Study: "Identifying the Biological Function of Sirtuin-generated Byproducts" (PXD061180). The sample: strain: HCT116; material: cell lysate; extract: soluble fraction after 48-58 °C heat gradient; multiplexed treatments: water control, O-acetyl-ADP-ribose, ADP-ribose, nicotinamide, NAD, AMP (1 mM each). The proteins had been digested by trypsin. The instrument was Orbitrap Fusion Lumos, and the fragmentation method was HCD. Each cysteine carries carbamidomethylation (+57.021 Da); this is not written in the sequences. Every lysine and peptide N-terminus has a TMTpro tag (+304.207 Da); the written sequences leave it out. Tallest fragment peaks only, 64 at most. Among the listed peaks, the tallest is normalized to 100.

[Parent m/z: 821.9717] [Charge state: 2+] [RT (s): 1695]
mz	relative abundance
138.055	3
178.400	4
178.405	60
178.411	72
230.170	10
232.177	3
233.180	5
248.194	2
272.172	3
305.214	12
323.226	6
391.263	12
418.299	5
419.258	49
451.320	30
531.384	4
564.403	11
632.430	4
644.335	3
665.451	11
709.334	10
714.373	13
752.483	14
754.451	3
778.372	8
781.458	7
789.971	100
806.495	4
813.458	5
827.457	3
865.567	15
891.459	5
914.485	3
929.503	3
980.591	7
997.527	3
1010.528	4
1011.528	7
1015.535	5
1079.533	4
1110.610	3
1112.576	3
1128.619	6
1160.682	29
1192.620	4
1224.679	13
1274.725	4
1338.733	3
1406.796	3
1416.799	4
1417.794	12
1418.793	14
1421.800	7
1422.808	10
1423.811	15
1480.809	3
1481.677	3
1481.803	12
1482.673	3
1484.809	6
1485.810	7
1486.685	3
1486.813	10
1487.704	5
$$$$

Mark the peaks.
789.97 -> precursor-CH4SO++ | 419.26 -> b1+ | 451.32 -> y1+ | 1160.68 -> y8-CH4SO+ | 865.57 -> y5+ | 752.48 -> y4+ | 714.37 -> b4-CH4SO+ | 1224.68 -> y8+ | 305.21 -> cleaved tag | 391.26 -> a1+ | 665.45 -> y3+ | 564.40 -> y2+ | 778.37 -> b4+ | 980.59 -> y6+ | 1128.62 -> b8-CH4SO+ | 1015.54 -> b7-CH4SO+ | 891.46 -> b5+ | 813.46 -> precursor-NH3++ | 1192.62 -> b8+ | 1079.53 -> b7+ | 827.46 -> b5-CH4SO+ | 1110.61 -> y7-NH3+ | 914.49 -> b6-CH4SO+

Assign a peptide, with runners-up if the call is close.
1) NPM[Oxidation]DLSTIK	confident, 99%